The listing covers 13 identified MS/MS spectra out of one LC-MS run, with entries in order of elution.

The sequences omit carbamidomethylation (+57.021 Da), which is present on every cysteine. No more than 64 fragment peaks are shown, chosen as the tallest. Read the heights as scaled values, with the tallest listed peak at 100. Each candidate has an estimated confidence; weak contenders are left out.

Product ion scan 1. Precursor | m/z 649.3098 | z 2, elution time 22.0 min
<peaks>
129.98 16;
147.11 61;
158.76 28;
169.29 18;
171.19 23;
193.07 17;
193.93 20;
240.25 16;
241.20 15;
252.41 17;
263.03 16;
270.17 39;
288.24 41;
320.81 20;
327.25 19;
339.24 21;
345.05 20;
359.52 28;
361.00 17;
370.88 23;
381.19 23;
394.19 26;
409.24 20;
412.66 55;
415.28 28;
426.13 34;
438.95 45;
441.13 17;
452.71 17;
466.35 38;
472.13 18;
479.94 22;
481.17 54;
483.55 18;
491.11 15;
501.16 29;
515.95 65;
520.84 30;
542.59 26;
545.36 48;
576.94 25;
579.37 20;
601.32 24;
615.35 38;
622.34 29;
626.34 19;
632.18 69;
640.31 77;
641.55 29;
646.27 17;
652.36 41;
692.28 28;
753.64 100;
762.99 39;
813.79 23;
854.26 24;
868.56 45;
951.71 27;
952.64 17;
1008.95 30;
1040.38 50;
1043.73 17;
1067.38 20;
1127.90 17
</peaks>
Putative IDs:
* EQATDAQHELR (90%)
Peak annotations: 753.64 y6; 640.31 prec-H2O++; 1040.38 y9; 545.36 b5; 868.56 y7; 288.24 y2; 270.17 y2-H2O; 520.84 y9++; 240.25 b2-H2O

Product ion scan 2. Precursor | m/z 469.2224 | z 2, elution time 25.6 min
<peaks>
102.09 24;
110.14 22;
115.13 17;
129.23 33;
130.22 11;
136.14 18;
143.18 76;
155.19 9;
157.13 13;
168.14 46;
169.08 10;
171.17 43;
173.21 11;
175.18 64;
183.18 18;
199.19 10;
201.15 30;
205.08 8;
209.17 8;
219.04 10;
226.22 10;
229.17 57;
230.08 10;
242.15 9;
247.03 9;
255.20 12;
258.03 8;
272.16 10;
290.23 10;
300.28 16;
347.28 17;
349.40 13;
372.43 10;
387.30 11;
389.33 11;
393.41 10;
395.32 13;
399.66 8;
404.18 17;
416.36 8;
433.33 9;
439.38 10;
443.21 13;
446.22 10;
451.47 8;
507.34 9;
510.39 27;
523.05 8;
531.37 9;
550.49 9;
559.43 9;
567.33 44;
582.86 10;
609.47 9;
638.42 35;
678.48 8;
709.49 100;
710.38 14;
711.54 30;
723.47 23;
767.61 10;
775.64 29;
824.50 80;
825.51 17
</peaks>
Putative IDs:
* IDAAYNDR (99%)
Peak annotations: 709.49 y6; 824.50 y7; 175.18 y1; 229.17 b2; 567.33 y4; 638.42 y5; 201.15 a2; 136.14 Imm-Y; 404.18 y3; 825.51 y7 13C; 300.28 b3; 710.38 y6 13C; 387.30 y3-NH3; 290.23 y2; 272.16 a3 or y2-H2O

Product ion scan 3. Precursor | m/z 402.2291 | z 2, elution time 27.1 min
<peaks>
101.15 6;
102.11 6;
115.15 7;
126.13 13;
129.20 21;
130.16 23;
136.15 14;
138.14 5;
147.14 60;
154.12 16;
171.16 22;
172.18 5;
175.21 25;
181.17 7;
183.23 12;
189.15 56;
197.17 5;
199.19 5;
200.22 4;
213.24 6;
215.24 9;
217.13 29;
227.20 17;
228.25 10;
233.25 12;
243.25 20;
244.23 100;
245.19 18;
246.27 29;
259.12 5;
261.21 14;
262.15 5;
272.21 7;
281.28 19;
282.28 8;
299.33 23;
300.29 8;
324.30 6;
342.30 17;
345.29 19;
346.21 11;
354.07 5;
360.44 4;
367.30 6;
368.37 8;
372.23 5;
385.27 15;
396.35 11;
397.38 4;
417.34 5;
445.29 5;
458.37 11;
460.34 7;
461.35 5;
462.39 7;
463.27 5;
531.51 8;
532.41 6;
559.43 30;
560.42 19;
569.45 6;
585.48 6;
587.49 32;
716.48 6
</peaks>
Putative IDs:
* SEEIVVK (99%)
Peak annotations: 147.14 y1; 189.15 a2; 587.49 y5; 246.27 y2; 217.13 b2; 130.16 y1-NH3; 129.20 y1-H2O; 345.29 y3; 346.21 b3; 458.37 y4; 569.45 y5-H2O; 716.48 y6; 199.19 b2-H2O

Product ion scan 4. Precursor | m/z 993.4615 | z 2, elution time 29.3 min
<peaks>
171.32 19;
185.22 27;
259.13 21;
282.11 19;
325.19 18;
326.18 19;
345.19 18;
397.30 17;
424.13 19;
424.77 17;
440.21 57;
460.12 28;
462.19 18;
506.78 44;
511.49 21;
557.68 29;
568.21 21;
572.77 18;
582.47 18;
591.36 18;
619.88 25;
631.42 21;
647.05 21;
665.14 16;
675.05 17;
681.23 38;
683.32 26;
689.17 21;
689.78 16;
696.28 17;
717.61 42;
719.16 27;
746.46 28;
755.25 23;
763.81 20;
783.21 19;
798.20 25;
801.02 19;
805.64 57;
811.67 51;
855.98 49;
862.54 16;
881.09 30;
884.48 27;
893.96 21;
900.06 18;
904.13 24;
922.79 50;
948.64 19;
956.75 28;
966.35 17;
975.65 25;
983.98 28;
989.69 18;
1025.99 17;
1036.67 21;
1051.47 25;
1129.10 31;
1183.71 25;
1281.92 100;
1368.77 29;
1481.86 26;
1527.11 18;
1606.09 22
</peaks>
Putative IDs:
* STSSPSASPGQGTSAQDPAPR (90%)
Peak annotations: 1281.92 y13; 440.21 y4; 855.98 y18++; 1368.77 y14; 460.12 b5; 683.32 y6; 763.81 y16++; 326.18 y3-NH3; 345.19 b4-H2O; 325.19 y3-H2O

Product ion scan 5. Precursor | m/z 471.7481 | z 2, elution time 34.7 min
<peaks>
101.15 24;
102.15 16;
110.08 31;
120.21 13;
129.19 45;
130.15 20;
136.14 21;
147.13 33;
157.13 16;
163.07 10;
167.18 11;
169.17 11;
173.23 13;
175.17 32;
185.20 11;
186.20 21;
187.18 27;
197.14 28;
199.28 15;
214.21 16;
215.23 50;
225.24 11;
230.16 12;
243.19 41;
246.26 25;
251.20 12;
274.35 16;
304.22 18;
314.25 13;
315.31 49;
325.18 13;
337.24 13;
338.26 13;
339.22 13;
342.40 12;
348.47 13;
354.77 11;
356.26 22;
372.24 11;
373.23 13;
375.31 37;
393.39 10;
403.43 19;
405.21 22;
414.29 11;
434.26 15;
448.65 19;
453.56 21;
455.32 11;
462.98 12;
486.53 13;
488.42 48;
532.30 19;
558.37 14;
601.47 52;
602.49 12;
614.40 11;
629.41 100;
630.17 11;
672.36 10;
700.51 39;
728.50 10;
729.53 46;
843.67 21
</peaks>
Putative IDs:
* ELAPEVER (99%)
Peak annotations: 629.41 y5; 215.23 a2; 315.31 y5++; 243.19 b2; 700.51 y6; 175.17 y1; 403.43 y3; 532.30 y4; 304.22 y2; 157.13 y1-H2O; 314.25 b3; 462.98 prec-H2O++; 225.24 b2-H2O

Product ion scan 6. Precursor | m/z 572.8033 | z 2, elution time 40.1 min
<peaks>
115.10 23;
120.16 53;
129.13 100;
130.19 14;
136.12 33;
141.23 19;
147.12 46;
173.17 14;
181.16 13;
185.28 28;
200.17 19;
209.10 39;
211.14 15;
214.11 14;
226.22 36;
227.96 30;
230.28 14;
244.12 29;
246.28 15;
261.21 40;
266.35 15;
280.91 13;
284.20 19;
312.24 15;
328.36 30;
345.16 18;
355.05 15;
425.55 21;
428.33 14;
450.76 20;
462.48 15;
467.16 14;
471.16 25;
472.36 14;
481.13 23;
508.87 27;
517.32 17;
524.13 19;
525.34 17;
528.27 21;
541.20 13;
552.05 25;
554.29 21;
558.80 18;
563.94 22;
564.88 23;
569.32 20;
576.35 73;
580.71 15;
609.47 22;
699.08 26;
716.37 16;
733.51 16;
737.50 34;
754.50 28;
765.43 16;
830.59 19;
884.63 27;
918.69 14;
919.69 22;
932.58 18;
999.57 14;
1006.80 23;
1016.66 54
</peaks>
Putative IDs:
* KPDDLPAFNK (99%)
Peak annotations: 129.13 y1-H2O; 576.35 y5; 1016.66 y9; 120.16 Imm-F; 147.12 y1; 261.21 y2; 209.10 b2-NH3; 226.22 b2; 737.50 b7; 244.12 y2-NH3; 884.63 b8; 508.87 y9++; 563.94 prec-H2O++; 919.69 y8; 569.32 b5; 428.33 a4; 999.57 y9-NH3

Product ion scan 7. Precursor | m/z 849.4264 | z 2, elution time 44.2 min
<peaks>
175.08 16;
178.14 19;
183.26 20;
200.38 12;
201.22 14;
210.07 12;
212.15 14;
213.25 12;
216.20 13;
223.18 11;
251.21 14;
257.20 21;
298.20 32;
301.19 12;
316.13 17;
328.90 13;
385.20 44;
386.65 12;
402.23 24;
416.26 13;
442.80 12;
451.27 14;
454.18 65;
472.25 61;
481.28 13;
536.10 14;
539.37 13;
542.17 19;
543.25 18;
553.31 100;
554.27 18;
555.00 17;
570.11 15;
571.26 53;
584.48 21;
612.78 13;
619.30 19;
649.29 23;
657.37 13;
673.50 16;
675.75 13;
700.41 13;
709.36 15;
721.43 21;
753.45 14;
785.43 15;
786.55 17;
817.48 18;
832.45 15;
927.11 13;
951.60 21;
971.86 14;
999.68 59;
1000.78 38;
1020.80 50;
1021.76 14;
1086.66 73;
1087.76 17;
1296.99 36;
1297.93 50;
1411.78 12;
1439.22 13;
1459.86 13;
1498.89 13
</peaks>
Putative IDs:
* TNADPISPTQQEAVAR (99%)
Peak annotations: 1086.66 y10; 999.68 y9; 385.20 b4-NH3; 1000.78 y9 13C; 1296.99 y12; 402.23 b4; 649.29 y12++; 584.48 a6; 1087.76 y10 13C; 673.50 y6; 175.08 y1; 216.20 b2; 416.26 y4; 481.28 b5-H2O; 1411.78 y13

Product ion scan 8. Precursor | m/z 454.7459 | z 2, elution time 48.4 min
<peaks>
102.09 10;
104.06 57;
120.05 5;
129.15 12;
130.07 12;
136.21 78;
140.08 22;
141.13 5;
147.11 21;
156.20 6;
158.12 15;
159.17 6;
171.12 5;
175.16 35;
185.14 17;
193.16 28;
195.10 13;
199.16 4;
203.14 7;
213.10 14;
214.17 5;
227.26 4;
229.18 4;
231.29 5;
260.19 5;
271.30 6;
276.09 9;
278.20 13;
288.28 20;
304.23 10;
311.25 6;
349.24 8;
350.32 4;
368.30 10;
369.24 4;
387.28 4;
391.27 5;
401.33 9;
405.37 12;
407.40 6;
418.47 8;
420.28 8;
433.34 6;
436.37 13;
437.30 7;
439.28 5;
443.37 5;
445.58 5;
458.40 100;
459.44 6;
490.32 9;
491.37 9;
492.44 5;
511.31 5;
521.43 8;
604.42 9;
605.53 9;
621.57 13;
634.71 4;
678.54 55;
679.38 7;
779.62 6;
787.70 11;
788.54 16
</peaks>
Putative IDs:
* ETGYGLIR (99%)
Peak annotations: 458.40 y4; 136.21 Imm-Y; 678.54 y6; 175.16 y1; 288.28 b3 or y2; 158.12 y1-NH3; 621.57 y5; 102.09 a1; 490.32 b5-H2O; 401.33 y3; 679.38 y6 13C; 203.14 a2; 459.44 y4 13C; 779.62 y7; 433.34 b4-H2O; 260.19 a3; 231.29 b2

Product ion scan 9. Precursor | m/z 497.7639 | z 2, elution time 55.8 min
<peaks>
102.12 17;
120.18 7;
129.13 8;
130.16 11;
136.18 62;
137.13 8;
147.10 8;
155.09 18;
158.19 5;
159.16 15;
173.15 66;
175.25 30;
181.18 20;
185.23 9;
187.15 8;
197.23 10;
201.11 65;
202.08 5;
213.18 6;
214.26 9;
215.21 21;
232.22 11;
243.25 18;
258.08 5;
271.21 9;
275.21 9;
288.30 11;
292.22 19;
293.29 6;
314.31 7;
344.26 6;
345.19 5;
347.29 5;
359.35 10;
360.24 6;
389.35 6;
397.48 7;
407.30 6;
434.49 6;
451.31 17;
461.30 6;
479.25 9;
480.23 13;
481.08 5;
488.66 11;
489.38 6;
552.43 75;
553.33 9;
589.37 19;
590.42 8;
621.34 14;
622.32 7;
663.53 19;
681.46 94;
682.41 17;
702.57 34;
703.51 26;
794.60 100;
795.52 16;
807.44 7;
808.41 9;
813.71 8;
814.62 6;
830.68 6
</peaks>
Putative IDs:
* AEIETYLR (99%)
Peak annotations: 794.60 y6; 681.46 y5; 552.43 y4; 173.15 a2; 201.11 b2; 136.18 Imm-Y; 175.25 y1; 682.41 y5 13C; 451.31 y3; 795.52 y6 13C; 288.30 y2; 553.33 y4 13C; 314.31 b3; 158.19 y1-NH3

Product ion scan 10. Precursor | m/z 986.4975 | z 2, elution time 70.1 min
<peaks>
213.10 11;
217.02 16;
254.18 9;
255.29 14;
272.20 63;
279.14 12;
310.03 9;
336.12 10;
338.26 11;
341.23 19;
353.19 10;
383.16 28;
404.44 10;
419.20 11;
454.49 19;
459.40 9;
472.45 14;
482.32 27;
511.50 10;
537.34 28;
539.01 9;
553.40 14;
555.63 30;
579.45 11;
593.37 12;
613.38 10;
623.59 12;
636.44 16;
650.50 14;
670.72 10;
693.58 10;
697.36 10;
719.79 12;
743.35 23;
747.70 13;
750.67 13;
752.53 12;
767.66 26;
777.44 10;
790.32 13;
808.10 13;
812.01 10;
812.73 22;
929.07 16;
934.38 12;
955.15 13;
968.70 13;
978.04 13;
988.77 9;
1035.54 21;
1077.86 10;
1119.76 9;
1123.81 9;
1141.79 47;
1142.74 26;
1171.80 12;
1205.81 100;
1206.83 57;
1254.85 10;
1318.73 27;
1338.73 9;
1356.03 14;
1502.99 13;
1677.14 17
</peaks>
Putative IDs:
* VPVGEATLPGVTVAM(ox)M(ox)DPR (90%)
Peak annotations: 1205.81 y11; 272.20 y2; 1206.83 y11 13C; 1318.73 y12; 482.32 b5; 767.66 b8; 454.49 a5; 1677.14 y16; 636.44 b7-H2O; 553.40 b6; 255.29 y2-NH3; 752.53 y6; 353.19 b4; 254.18 y2-H2O

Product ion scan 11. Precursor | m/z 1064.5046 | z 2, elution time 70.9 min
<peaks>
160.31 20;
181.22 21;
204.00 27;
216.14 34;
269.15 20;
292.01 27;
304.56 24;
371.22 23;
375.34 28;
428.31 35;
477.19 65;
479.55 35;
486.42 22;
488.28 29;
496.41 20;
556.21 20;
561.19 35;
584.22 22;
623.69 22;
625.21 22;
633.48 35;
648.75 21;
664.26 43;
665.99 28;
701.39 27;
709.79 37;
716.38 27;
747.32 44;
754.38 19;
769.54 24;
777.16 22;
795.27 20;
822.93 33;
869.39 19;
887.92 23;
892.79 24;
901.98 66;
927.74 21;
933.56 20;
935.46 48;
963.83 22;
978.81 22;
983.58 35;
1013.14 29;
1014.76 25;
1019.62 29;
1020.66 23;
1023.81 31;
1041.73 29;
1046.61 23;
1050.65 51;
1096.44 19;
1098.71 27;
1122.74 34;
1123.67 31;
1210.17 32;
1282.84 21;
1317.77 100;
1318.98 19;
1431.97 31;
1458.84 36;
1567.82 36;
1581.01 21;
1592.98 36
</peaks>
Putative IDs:
* VYTDGAGM(ox)PGIFAVQQDASGK (90%)
Peak annotations: 1317.77 y13; 477.19 y5; 1050.65 y10; 664.26 b7; 1592.98 y16; 479.55 b4; 204.00 y2; 716.38 y7-NH3; 933.56 y19++

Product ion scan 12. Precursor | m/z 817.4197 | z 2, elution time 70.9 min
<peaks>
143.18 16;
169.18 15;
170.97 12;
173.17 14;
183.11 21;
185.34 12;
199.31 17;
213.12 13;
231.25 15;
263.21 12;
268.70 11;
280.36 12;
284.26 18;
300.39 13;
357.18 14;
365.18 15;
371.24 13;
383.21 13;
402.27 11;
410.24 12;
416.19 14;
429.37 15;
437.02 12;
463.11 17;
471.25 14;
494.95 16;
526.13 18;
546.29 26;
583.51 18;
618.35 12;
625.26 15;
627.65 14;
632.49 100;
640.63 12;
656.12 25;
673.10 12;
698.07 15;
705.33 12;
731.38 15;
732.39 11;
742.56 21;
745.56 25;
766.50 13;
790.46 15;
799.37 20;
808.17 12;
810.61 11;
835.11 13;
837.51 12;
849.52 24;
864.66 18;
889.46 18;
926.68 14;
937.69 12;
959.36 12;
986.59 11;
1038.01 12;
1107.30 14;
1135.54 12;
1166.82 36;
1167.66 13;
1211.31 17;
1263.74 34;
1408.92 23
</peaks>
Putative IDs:
* LIGSPPGYVGFEQGGR (90%)
Peak annotations: 632.49 y12++; 1166.82 y11; 1263.74 y12; 546.29 y5; 849.52 y8; 284.26 b3; 199.31 a2; 371.24 b4; 1167.66 y11 13C

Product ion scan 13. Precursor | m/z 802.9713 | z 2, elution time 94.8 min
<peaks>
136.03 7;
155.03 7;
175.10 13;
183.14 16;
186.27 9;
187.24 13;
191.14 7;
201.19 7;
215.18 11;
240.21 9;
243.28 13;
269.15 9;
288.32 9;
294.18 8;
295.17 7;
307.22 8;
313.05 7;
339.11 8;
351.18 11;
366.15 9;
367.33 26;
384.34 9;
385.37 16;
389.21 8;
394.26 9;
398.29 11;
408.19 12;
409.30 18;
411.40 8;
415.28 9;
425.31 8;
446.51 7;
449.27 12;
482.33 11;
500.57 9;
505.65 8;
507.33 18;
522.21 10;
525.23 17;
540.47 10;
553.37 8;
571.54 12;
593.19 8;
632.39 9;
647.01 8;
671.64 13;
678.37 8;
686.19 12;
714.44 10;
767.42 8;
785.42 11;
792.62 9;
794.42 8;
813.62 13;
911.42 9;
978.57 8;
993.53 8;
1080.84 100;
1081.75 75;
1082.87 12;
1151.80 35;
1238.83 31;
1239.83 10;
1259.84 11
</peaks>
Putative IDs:
* VGPLSAPGIELSVPLR (99%)
Peak annotations: 1080.84 y10; 1081.75 y10 13C; 1151.80 y11; 1238.83 y12; 367.33 b4; 507.33 b6-H2O; 385.37 y3; 175.10 y1; 813.62 y7; 571.54 y5; 1239.83 y12 13C; 288.32 y2; 792.62 b9; 553.37 y5-H2O

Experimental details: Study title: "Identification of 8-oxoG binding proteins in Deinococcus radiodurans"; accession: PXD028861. The biological material was derived from Deinococcus radiodurans R1 = ATCC 13939 = DSM 20539. Recorded for this sample: strain: R1 (ATCC 13939); material: whole-cell lysate; genotype: wild type; treatment: 8-oxoG-modified RNA bait; medium: TGY; time: harvested at OD600 0.8; extract: RNA affinity pull-down eluate. Proteins were proteolysed with trypsin. Peptides were fragmented with HCD. Fragment m/z values are accurate only to about 0.5.